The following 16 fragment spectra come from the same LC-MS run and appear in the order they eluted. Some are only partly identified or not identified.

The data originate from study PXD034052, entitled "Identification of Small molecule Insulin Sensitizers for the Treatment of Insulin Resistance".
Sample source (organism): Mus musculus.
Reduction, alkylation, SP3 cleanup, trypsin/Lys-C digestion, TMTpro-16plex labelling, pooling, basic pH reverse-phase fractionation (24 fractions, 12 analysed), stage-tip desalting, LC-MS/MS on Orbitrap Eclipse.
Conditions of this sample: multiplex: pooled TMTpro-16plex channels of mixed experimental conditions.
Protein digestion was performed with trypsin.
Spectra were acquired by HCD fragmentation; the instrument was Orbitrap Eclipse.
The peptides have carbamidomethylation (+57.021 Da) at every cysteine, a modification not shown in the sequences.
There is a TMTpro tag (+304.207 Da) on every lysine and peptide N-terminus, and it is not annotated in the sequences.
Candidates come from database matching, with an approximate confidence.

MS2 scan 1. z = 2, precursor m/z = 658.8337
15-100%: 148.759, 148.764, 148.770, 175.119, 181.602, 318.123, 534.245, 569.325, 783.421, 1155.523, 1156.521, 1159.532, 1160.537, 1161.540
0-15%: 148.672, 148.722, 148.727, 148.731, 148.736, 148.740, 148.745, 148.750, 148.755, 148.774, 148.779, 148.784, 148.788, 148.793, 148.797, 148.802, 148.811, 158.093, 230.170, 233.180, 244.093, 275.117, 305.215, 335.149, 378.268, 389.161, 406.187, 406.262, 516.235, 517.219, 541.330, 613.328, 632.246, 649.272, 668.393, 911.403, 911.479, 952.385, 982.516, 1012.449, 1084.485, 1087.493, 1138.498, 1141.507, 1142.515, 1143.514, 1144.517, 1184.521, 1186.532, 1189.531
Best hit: TYVDQACR, probability 99%
Peak identities: 158.093 y1-NH3 | 175.119 y1 | 305.215 tag ion | 318.123 y2-NH3 | 335.149 y2 | 378.268 a1 | 389.161 y3-NH3 | 406.187 y3 | 406.262 b1 | 516.235 y4-H2O | 517.219 y4-NH3 | 534.245 y4 | 541.330 a2 | 569.325 b2 | 632.246 y5-NH3 | 649.272 y5 | 668.393 b3 | 783.421 b4 | 911.403 y7 | 911.479 b5 | 982.516 b6

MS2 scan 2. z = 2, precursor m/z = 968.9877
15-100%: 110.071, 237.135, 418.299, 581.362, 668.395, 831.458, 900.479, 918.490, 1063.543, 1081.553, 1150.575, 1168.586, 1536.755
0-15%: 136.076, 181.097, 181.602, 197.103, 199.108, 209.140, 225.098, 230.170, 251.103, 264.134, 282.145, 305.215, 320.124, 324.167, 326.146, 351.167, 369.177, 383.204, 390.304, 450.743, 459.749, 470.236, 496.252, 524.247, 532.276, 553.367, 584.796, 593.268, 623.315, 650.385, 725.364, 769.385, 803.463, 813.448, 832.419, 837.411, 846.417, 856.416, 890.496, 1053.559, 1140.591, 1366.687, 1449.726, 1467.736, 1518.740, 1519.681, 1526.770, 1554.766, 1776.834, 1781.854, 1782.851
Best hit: LYSYSYSPTTSHVGA, probability 99%
Peak identities: 110.071 H immonium | 136.076 Y immonium | 181.097 PT-H2O internal | 197.103 SH-CO internal | 199.108 PT internal | 209.140 HV-CO internal | 225.098 SH internal | 237.135 HV internal | 251.103 YS internal | 305.215 tag ion | 324.167 SHV internal | 326.146 TSH internal | 383.204 y4 | 390.304 a1 | 418.299 b1 | 470.236 y5 | 524.247 PTTSH internal | 553.367 a2 | 581.362 b2 | 623.315 PTTSHV internal | 650.385 b3-H2O | 668.395 b3 | 769.385 y8 | 803.463 a4 | 813.448 b4-H2O | 831.458 b4 | 837.411 b12-H2O++ | 846.417 b12++ | 856.416 y9 | 890.496 a5 | 900.479 b5-H2O | 918.490 b5 | 1053.559 a6 | 1063.543 b6-H2O | 1081.553 b6 | 1140.591 a7 | 1150.575 b7-H2O | 1168.586 b7 | 1366.687 b9 | 1449.726 b10-H2O | 1467.736 b10 | 1519.681 y14 | 1526.770 a11 | 1536.755 b11-H2O | 1554.766 b11

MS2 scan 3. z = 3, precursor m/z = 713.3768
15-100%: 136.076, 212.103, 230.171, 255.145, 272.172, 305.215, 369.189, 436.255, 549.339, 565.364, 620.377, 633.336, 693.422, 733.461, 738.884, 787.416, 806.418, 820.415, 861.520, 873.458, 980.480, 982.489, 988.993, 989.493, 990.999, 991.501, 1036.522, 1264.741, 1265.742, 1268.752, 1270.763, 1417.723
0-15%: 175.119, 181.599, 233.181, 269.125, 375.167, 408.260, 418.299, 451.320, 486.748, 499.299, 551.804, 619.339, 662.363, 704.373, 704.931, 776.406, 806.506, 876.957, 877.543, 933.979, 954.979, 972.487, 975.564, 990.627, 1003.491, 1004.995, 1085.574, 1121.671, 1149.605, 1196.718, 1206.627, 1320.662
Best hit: MERPNGLYPNYLNPR, probability 99%
Peak identities: 136.076 Y immonium | 175.119 y1 | 212.103 PN internal | 255.145 y2-NH3 | 269.125 PNG internal | 272.172 y2 | 305.215 tag ion | 369.189 y3-NH3 | 375.167 YPN internal | 408.260 a1 | 436.255 b1 | 486.748 b6-NH3++ | 499.299 y4 | 551.804 b7++ | 633.336 b8++ | 662.363 y5 | 704.373 b3-NH3 | 738.884 b10++ | 776.406 y6 | 787.416 y13++ | 820.415 b11++ | 873.458 y7 | 876.957 b12++ | 933.979 b13++ | 972.487 b6-NH3 | 1036.522 y8 | 1085.574 b7-NH3 | 1149.605 y9 | 1206.627 y10 | 1320.662 y11 | 1417.723 y12

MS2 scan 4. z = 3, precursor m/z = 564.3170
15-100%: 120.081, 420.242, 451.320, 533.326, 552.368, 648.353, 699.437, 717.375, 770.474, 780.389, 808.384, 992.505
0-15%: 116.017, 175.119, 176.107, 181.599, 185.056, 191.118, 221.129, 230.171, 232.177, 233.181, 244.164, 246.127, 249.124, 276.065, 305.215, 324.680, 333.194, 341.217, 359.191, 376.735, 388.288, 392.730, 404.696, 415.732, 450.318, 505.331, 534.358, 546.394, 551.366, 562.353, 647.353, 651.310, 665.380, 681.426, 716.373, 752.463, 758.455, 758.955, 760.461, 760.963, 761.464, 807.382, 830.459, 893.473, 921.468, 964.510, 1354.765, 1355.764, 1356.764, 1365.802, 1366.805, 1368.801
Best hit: DIDCIAFTK, probability 99%
Peak identities: 120.081 F immonium | 221.129 FT-CO internal | 249.124 FT internal | 276.065 DC internal | 305.215 tag ion | 341.217 y3-H2O++ | 376.735 y4-H2O++ | 420.242 b1 | 451.320 y1 | 505.331 a2 | 533.326 b2 | 534.358 y2-H2O | 552.368 y2 | 648.353 b3 | 681.426 y3-H2O | 699.437 y3 | 752.463 y4-H2O | 770.474 y4 | 780.389 a4 | 808.384 b4 | 893.473 a5 | 921.468 b5 | 964.510 a6 | 992.505 b6

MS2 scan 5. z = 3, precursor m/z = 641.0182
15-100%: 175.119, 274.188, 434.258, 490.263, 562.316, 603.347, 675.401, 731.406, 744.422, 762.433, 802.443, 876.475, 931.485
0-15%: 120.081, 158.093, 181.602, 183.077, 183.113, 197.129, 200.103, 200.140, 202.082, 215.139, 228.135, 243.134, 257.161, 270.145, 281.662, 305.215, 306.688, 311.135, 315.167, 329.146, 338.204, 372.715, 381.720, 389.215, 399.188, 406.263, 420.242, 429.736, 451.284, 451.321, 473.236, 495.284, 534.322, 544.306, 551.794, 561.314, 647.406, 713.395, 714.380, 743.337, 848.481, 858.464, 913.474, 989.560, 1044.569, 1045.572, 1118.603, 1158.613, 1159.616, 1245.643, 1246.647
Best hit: EQLSNVSQDLNTIR, probability 45%; or EQSLNVSQDLNTIR, probability 30%
Peak identities under the best match: 158.093 y1-NH3 | 175.119 y1 | 197.129 TI-H2O internal | 200.140 LN-CO internal | 202.082 SN internal | 215.139 TI internal | 228.135 LN internal | 305.215 tag ion | 315.167 LSN internal | 406.263 a1 | 434.258 b1 | 534.322 a2 | 544.306 b2-H2O | 562.316 b2 | 647.406 a3 | 675.401 b3 | 713.395 y6-H2O | 714.380 y6-NH3 | 731.406 y6 | 744.422 b4-H2O | 762.433 b4 | 848.481 a5 | 858.464 b5-H2O | 876.475 b5 | 1044.569 b7-H2O | 1045.572 y9 | 1159.616 y10 | 1246.647 y11

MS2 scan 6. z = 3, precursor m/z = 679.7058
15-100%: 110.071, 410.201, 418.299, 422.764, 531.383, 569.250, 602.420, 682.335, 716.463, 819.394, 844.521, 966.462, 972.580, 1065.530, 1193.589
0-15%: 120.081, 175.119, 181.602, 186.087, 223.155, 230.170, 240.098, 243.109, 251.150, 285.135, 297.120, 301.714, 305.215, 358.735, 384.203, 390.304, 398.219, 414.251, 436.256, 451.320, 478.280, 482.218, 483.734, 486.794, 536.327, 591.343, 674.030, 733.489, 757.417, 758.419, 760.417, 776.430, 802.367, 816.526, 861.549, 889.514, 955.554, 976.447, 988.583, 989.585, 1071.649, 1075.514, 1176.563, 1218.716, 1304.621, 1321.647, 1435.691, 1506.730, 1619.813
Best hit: LLANQQVFHISCFR, probability 99%
Peak identities: 110.071 H immonium | 120.081 F immonium | 175.119 y1 | 186.087 AN internal | 223.155 HI-CO internal | 243.109 NQ internal | 251.150 HI internal | 285.135 FH internal | 305.215 tag ion | 384.203 VFH internal | 390.304 a1 | 398.219 FHI internal | 410.201 y6++ | 418.299 b1 | 482.218 y3 | 483.734 y7++ | 531.383 b2 | 569.250 y4 | 602.420 b3 | 674.030 prec-NH3+++ | 682.335 y5 | 716.463 b4 | 802.367 y6-NH3 | 816.526 a5 | 819.394 y6 | 844.521 b5 | 955.554 b6-NH3 | 966.462 y7 | 972.580 b6 | 1065.530 y8 | 1071.649 b7 | 1176.563 y9-NH3 | 1193.589 y9 | 1218.716 b8 | 1304.621 y10-NH3 | 1321.647 y10 | 1435.691 y11 | 1506.730 y12 | 1619.813 y13

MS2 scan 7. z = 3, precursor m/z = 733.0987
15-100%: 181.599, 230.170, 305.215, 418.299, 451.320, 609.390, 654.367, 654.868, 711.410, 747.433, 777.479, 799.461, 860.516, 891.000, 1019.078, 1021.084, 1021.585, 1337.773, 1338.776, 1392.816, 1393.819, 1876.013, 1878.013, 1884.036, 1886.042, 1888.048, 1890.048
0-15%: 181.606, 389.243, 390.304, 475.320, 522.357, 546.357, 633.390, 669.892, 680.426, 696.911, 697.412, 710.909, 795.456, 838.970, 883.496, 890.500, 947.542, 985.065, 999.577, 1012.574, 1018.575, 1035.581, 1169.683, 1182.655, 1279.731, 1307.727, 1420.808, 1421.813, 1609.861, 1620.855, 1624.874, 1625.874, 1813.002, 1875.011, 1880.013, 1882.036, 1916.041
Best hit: IVYPLSGAASLNQQK, probability 90%
Peak identities: 305.215 tag ion | 390.304 a1 | 418.299 b1 | 451.320 y1 | 654.367 y10++ | 654.868 y10++ M+1 | 680.426 b3 | 710.909 y11++ | 711.410 y11++ M+1 | 777.479 b4 | 890.500 y14++ | 1021.585 y6 | 1307.727 y10 | 1420.808 y11 | 1421.813 y11 M+1

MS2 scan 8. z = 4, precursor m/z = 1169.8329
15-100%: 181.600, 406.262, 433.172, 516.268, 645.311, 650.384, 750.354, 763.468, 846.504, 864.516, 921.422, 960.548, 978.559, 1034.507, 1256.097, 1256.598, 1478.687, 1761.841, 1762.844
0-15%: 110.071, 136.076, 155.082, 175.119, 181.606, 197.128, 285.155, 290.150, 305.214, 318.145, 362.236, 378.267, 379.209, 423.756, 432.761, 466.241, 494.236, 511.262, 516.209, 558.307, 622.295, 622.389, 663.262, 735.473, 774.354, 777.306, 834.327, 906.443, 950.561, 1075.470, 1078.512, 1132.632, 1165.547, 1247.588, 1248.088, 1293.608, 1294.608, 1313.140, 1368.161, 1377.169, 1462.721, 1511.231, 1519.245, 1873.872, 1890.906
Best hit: TPFITNPGYDTENGIQLPGTTHQQPSVGQQMIFEEHGFR, probability 90%
Peak identities: 110.071 H immonium | 136.076 Y immonium | 155.082 PG internal | 175.119 y1 | 285.155 NGI internal | 305.214 tag ion | 318.145 PGY internal | 378.267 a1 | 379.209 y3 | 406.262 b1 | 433.172 PGYD internal | 494.236 PGTTH internal | 516.268 y4 | 622.295 PGTTHQ internal | 622.389 a3 | 645.311 y5 | 650.384 b3 | 663.262 PGYDTE internal | 735.473 a4 | 763.468 b4 | 774.354 y6 | 846.504 b5-H2O | 864.516 b5 | 921.422 y7 | 950.561 a6 | 960.548 b6-H2O | 978.559 b6 | 1034.507 y8 | 1132.632 b8 | 1165.547 y9 | 1247.588 y22-NH3++ | 1248.088 y22-NH3++ M+1 | 1256.097 y22++ | 1256.598 y22++ M+1 | 1293.608 y10 | 1368.161 y24-NH3++ | 1478.687 y12 | 1761.841 y15 | 1762.844 y15 M+1

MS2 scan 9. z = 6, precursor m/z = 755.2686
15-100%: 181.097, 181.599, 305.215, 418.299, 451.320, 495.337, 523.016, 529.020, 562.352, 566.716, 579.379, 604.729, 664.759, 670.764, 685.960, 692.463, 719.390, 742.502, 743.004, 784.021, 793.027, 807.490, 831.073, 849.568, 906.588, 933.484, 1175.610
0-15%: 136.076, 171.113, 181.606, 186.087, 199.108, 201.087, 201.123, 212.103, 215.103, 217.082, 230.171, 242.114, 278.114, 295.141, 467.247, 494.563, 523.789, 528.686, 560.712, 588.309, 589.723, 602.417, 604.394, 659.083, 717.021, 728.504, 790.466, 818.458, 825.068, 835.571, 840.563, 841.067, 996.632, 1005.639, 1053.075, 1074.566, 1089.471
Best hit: RKPVLPALTINPTIAEGPSPTSEGASEANLVDLQK, probability 90%
Peak identities: 171.113 PT-CO internal | 181.097 PT-H2O internal | 186.087 AN internal | 199.108 PT internal | 201.087 AE internal | 212.103 NP internal | 215.103 VD internal | 217.082 SE internal | 242.114 GPS internal | 305.215 tag ion | 451.320 y1 | 495.337 b8+++ | 529.020 b9+++ | 562.352 y2-NH3 | 566.716 b10+++ | 579.379 y2 | 604.729 b11+++ | 670.764 b13+++ | 685.960 b7++ | 692.463 y3 | 742.502 b8++ | 743.004 b8++ M+1 | 784.021 b9-H2O++ | 790.466 y4-NH3 | 793.027 b9++ | 807.490 y4 | 840.563 b10-H2O++ | 841.067 b10-H2O++ M+1 | 849.568 b10++ | 906.588 b11++ | 933.484 y15++ | 996.632 b13-H2O++ | 1005.639 b13++

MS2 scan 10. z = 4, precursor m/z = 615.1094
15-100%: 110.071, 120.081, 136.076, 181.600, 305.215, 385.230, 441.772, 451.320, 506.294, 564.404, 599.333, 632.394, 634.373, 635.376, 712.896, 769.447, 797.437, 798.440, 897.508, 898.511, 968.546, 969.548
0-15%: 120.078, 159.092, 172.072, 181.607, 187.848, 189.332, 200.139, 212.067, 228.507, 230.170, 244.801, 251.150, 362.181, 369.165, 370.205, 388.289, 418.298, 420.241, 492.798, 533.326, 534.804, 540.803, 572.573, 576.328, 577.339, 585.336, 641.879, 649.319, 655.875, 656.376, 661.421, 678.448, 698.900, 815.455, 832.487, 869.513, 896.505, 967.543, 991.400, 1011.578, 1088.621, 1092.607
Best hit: DLVHLEWLNLAGNNLK, probability 99%
Peak identities: 110.071 H immonium | 159.092 W immonium | 305.215 tag ion | 385.230 b4++ | 420.241 b1 | 441.772 b5++ | 451.320 y1 | 506.294 b6++ | 533.326 b2 | 564.404 y2 | 599.333 b7++ | 632.394 b3 | 655.875 b8++ | 656.376 b8++ M+1 | 661.421 y3-NH3 | 678.448 y3 | 712.896 b9++ | 769.447 b4 | 832.487 y5-NH3 | 1011.578 b6

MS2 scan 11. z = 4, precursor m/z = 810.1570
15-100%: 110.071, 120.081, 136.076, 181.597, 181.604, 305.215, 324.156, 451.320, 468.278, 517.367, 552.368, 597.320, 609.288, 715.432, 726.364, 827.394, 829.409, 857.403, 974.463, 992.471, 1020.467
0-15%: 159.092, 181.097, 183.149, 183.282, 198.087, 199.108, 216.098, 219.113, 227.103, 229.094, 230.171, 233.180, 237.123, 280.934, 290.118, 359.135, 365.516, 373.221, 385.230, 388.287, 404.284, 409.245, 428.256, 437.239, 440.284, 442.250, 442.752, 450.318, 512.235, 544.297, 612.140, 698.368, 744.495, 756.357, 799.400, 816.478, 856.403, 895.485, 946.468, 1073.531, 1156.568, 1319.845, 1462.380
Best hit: YEEMYPPEIGDFAFVTNNTYTK, probability 90%
Peak identities: 120.081 F immonium | 136.076 Y immonium | 198.087 TN-H2O internal | 199.108 PE-CO internal | 216.098 TN internal | 219.113 FA internal | 227.103 PE internal | 229.094 NN internal | 305.215 tag ion | 324.156 PPE internal | 437.239 PPEI internal | 440.284 a1 | 451.320 y1 | 468.278 b1 | 512.235 PEIGD internal | 552.368 y2 | 597.320 b2 | 609.288 PPEIGD internal | 698.368 a3 | 715.432 y3 | 726.364 b3 | 816.478 y4 | 829.409 a4 | 857.403 b4 | 992.471 a5 | 1020.467 b5

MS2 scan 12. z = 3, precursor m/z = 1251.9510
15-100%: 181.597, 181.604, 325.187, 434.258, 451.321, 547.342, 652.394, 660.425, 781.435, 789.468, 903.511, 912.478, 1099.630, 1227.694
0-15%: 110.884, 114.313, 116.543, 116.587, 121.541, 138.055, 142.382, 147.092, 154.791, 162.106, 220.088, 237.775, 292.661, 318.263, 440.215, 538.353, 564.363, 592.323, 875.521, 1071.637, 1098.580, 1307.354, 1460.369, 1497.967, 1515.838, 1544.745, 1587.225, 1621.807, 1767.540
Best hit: ELLENPVQPINDM(ox)SYFGCLDSVMENSK, probability 99%
Peak identities: 325.187 PVQ internal | 434.258 b1 | 440.215 ENPV internal | 451.321 y1 | 538.353 y2 | 547.342 b2 | 652.394 y3 | 660.425 b3 | 781.435 y4 | 789.468 b4 | 875.521 a5 | 903.511 b5 | 912.478 y5 | 1071.637 a7 | 1098.580 y7 | 1099.630 b7 | 1227.694 b8

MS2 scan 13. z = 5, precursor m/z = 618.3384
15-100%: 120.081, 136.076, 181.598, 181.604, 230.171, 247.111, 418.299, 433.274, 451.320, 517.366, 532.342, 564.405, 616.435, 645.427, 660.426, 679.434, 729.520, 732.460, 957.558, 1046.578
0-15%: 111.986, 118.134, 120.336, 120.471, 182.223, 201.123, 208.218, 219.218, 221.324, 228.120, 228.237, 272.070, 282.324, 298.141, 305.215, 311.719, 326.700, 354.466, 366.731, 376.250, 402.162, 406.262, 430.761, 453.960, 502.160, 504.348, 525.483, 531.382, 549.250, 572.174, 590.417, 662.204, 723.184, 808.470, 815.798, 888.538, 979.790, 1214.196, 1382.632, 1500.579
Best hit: AGVLSQADYLNLVQCETLEDLK, probability 90%
Peak identities: 136.076 Y immonium | 305.215 tag ion | 376.250 b1 | 402.162 SQAD internal | 433.274 b2 | 451.320 y1 | 504.348 a3 | 532.342 b3 | 564.405 y2 | 645.427 b4 | 679.434 y3 | 732.460 b5 | 808.470 y4 | 1046.578 b8

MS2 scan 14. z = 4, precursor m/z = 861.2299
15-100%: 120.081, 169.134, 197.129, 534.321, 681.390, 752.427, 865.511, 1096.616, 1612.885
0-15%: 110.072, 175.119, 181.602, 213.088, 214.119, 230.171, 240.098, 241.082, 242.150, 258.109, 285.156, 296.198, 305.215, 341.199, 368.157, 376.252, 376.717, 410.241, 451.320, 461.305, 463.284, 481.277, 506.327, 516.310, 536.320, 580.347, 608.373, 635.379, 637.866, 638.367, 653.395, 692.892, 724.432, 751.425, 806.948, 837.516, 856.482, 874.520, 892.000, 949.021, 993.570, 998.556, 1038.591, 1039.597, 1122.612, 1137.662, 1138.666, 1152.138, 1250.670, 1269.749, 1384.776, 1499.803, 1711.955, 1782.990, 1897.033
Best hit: ASAFALQEQPVVNAVIDDATKEVVYR, probability 99%
Peak identities: 120.081 F immonium | 169.134 PV-CO internal | 175.119 y1 | 197.129 PV internal | 214.119 VN internal | 240.098 QE-H2O internal | 242.150 LQ internal | 258.109 QE internal | 285.156 VNA internal | 296.198 PVV internal | 305.215 tag ion | 376.252 b1 | 410.241 PVVN internal | 463.284 b2 | 481.277 PVVNA internal | 506.327 a3 | 516.310 b3-H2O | 534.321 b3 | 536.320 y4 | 580.347 PVVNAV internal | 635.379 y8++ | 653.395 a4 | 681.390 b4 | 692.892 y9++ | 724.432 a5 | 752.427 b5 | 806.948 y11++ | 837.516 a6 | 856.482 y12++ | 865.511 b6 | 892.000 y13++ | 949.021 y14++ | 993.570 b7 | 998.556 y15++ | 1096.616 y17++ | 1122.612 b8 | 1152.138 y18-NH3++ | 1250.670 b9 | 1269.749 y8 | 1384.776 y9 | 1499.803 y10 | 1612.885 y11 | 1711.955 y12 | 1782.990 y13 | 1897.033 y14

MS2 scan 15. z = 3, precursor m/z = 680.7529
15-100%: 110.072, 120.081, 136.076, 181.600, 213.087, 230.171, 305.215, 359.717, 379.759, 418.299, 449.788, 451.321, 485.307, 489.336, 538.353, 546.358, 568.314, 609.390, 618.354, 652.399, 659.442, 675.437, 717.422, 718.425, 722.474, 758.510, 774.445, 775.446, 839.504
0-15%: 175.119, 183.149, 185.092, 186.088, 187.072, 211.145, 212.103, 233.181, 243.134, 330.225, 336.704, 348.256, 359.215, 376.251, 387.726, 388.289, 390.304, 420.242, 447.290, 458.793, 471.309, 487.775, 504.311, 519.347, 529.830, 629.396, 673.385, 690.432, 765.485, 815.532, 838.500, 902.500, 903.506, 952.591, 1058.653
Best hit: LQLVGTAAM(ox)LLASK, probability 99%
Peak identities: 305.215 tag ion | 390.304 a1 | 418.299 b1 | 451.321 y1 | 538.353 y2 | 546.358 b2 | 609.390 y3 | 659.442 b3 | 722.474 y4 | 758.510 b4 | 815.532 b5 | 1058.653 b8

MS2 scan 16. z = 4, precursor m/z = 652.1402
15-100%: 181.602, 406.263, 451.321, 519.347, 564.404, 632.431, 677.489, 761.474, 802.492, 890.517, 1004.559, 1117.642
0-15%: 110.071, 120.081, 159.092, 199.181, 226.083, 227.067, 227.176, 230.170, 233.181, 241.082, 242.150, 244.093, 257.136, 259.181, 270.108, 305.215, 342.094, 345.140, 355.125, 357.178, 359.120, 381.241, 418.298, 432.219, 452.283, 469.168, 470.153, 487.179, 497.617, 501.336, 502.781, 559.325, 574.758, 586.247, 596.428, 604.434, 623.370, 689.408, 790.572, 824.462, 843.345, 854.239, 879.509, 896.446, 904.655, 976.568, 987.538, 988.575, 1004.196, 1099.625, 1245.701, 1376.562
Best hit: TILEENIQDQDVLLLIK, probability 99%
Peak identities: 199.181 IL-CO internal | 226.083 EN-H2O internal | 227.176 IL internal | 242.150 IQ internal | 244.093 EN internal | 305.215 tag ion | 357.178 ENI internal | 359.120 DQD internal | 406.263 b1 | 451.321 y1 | 487.179 QDQD internal | 501.336 b2-H2O | 519.347 b2 | 564.404 y2 | 604.434 a3 | 632.431 b3 | 677.489 y3 | 761.474 b4 | 790.572 y4 | 890.517 b5 | 976.568 a6 | 1004.559 b6 | 1099.625 b7-H2O | 1117.642 b7 | 1245.701 b8